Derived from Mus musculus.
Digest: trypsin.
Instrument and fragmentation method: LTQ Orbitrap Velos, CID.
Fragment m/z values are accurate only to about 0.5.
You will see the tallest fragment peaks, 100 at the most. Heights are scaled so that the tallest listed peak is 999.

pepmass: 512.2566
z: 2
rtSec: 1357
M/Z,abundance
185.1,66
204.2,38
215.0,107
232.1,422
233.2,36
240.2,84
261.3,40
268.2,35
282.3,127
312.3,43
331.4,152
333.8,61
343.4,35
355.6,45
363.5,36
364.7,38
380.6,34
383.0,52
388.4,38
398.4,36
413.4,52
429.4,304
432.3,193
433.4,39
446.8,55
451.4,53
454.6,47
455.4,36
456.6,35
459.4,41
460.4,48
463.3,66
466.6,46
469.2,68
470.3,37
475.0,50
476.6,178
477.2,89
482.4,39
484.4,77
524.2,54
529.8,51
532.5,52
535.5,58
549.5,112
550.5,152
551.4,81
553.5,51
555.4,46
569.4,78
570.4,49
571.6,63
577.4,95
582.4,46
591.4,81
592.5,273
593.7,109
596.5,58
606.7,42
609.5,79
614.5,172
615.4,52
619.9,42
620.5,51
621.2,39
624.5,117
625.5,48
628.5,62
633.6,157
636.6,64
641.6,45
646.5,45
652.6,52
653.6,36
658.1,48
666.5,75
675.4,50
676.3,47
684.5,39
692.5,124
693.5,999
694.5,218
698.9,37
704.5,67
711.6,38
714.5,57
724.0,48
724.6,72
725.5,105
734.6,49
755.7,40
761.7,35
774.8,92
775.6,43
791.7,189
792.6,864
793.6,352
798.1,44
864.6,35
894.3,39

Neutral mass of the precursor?
Applying (m/z − 1.00728) × 2 yields 1022.499 Da.

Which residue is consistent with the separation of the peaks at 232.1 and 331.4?
The difference is 99.3, which corresponds to valine (V), residue mass 99.1.

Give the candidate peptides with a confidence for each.
AC[Carbamidomethyl]VTYFPR[Label:13C(6)15N(4)], probability 0.99

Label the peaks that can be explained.
204.2 a2 | 232.1 b2 | 282.3 y2 | 331.4 b3 | 429.4 y3 | 432.3 b4 | 433.4 b4 13C | 577.4 b5-H2O | 592.5 y4 | 593.7 y4 13C | 693.5 y5 | 694.5 y5 13C | 792.6 y6 | 793.6 y6 13C

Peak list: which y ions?
y2, y3, y4, y5 and y6.